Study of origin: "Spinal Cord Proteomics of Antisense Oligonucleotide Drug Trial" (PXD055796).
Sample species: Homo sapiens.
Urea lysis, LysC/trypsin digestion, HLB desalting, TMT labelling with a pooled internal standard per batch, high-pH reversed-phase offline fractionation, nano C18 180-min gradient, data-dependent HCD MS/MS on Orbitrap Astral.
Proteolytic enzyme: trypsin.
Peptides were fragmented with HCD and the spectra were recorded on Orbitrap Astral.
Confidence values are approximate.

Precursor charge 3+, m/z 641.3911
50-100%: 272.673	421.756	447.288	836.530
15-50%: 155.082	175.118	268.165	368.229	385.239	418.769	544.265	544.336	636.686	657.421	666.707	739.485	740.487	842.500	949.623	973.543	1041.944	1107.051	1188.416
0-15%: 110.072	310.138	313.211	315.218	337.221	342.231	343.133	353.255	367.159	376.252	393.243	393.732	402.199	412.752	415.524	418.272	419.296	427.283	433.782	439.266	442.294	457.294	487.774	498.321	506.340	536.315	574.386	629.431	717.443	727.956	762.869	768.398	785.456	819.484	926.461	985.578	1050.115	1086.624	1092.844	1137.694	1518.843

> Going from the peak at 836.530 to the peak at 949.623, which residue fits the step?
The distance between the peaks is 113.093, which fits the residue mass of leucine or isoleucine (L/I), 113.084.

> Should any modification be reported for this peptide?
Yes. What should be reported: a TMTpro tag on the N-terminus.

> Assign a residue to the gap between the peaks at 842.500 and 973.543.
The spacing comes out at 131.043. That corresponds to methionine (M), residue mass 131.040.

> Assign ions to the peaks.
175.118 -> y1, 268.165 -> internal-LPG, 368.229 -> y3-NH3, 376.252 -> b1, 418.769 -> y8²⁺, 419.296 -> a2, 439.266 -> y4-NH3, 447.288 -> b2, 544.336 -> b3, 629.431 -> a4, 657.421 -> b4, 739.485 -> y7, 836.530 -> y8, 842.500 -> b6, 949.623 -> y9, 973.543 -> b7, 1086.624 -> b8

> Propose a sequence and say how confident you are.
(+304.21)-AAPLQGMLPGLLAPLR - 99%

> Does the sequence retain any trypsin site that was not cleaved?
No site was missed.

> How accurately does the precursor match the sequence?
Error in ppm: +0.4 (calculated m/z 641.3909).